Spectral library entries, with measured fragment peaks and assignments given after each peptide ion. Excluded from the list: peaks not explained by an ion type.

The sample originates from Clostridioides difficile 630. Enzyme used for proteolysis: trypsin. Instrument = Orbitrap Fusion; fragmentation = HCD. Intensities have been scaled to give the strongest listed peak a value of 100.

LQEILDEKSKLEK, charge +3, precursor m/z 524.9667
147.113 56 y1
225.124 52 b2-NH3
242.150 73 b2
258.144 29 y2-H2O
354.167 27 b3-NH3
389.236 24 y3
422.251 39 y7-H2O^2
488.773 24 y8^2
489.277 30 y8^2 isotope
536.299 30 y9-H2O^2
545.316 27 y9^2
586.357 27 y5-H2O
601.853 44 y10^2
604.369 52 y5
657.374 41 y11-H2O^2
657.869 48 y11-NH3^2
666.376 27 y11^2
666.879 30 y11^2 isotope
721.893 100 y12-NH3^2
861.508 38 y7
976.529 88 y8
1089.620 53 y9
Confidence: 0.99

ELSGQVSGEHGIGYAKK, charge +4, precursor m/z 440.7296
147.112 60 y1
215.139 53 a2
225.124 19 b2-H2O
273.120 36 int(SGQ)
275.206 21 y2
346.243 22 y3
437.254 44 y8^2
530.284 22 y10^2
566.333 27 y5
573.800 100 y11^2
736.436 30 y7
Confidence: 0.99

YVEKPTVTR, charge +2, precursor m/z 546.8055
175.120 12 y1
235.144 55 a2
263.138 17 b2
573.335 100 y5
701.429 30 y6
830.477 48 y7
Confidence: 0.99